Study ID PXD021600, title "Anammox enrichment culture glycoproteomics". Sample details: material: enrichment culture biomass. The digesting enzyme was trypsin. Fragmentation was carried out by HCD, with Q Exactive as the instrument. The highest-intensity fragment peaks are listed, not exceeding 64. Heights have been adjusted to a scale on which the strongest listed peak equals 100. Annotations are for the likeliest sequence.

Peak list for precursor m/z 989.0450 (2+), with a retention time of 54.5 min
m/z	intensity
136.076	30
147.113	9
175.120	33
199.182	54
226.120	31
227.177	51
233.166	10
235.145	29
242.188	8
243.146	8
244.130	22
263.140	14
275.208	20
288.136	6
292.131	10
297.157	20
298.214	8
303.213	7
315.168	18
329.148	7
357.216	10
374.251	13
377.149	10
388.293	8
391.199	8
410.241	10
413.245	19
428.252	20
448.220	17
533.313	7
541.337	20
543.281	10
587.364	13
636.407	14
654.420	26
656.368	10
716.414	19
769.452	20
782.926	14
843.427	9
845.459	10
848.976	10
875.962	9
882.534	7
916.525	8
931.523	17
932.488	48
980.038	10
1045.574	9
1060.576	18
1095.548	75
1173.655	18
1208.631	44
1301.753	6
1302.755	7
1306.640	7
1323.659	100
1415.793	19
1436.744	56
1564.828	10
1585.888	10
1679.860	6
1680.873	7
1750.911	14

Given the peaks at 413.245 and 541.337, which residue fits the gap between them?
The two peaks differ by 128.092; this matches lysine (K), residue mass 128.095.

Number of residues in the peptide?
17 residues in total.

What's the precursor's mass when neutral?
1976.075 Da, i.e. (m/z − 1.00728) × 2.

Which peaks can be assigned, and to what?
175.120: y1; 303.213: y2; 374.251: y3; 587.364: y5; 716.414: y6; 845.459: y7; 932.488: y8; 1095.548: y9; 1208.631: y10; 1323.659: y11; 1436.744: y12; 1564.828: y13; 782.926: y13++; 1679.860: y14; 1750.911: y15; 875.962: y15++; 227.177: b2; 298.214: b3; 413.245: b4; 541.337: b5; 654.420: b6; 769.452: b7; 882.534: b8; 1306.640: y11-NH3; 636.407: b6-H2O; 199.182: a2; 980.038: parent-H2O++; 242.188: internal KI; 244.130: internal DK; 315.168: internal ADK; 357.216: internal DKI; 428.252: internal IADK; 136.076: immonium Y; 1680.873: y14 isotope

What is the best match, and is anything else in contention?
IIADKIDIYSEENVAKR 0.99

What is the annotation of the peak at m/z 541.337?
Peak at m/z 541.337, assigned b5: the first 5 residues (IIADK), charge 1+.

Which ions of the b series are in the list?
b2, b3, b4, b5, b6, b7 and b8.

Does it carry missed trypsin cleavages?
Yes, 2: after K5 and K16.

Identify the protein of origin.
Putative hydroxylamine oxidoreductase hao (hao_2, A0A2C9CG41, Kuenenia stuttgartiensis), residues 355 to 371 (other genes whose proteins hold it: 1).